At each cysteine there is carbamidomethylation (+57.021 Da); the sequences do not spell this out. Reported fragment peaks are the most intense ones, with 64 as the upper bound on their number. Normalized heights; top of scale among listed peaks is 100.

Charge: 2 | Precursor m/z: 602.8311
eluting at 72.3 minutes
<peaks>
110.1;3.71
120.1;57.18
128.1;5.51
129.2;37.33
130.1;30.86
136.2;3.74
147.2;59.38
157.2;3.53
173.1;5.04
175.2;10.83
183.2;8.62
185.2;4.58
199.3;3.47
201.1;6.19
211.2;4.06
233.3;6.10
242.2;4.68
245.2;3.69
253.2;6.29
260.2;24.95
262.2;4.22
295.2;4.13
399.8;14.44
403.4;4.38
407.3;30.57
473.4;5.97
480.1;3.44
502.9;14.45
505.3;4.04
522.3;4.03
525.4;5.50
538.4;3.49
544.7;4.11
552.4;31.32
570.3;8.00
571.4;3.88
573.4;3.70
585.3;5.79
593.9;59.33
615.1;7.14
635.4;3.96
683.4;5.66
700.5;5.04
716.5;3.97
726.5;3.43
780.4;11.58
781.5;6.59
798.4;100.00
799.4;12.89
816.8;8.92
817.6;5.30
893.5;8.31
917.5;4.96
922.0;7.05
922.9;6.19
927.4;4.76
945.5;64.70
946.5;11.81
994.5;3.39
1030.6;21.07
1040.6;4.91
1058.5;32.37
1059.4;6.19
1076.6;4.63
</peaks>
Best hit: [+42.0106]-LREELDFLK (0.70); none of these (0.30)
Precursor neutral mass: 1203.648 Da
Assignments: 120.1 (immonium F), 128.1 (a1), 129.2 (y1-H2O), 147.2 (y1), 242.2 (y2-H2O), 260.2 (y2), 295.2 (b2-NH3), 399.8 (b6++), 407.3 (y3), 505.3 (y4-NH3), 522.3 (y4), 525.4 (y8++), 552.4 (b4-H2O), 570.3 (b4), 571.4 (b4 isotope), 593.9 (precursor-H2O++), 635.4 (y5), 683.4 (b5), 780.4 (b6-H2O), 798.4 (b6), 799.4 (b6 isotope), 893.5 (y7), 917.5 (a7), 927.4 (b7-H2O), 945.5 (b7), 946.5 (b7 isotope), 1030.6 (a8), 1040.6 (b8-H2O), 1058.5 (b8), 1059.4 (b8 isotope)

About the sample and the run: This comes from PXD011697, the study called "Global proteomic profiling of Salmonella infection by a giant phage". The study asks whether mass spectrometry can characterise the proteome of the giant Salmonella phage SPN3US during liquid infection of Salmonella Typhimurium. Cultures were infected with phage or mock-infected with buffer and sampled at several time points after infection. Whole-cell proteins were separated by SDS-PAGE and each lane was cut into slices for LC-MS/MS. Sample conditions: organism: Salmonella enterica serovar Typhimurium; material: cells; medium: M9CA medium with glucose. Protease used: trypsin. For these measurements the instrument was Orbitrap Fusion Lumos. Expect fragment mass errors of up to 0.5 m/z.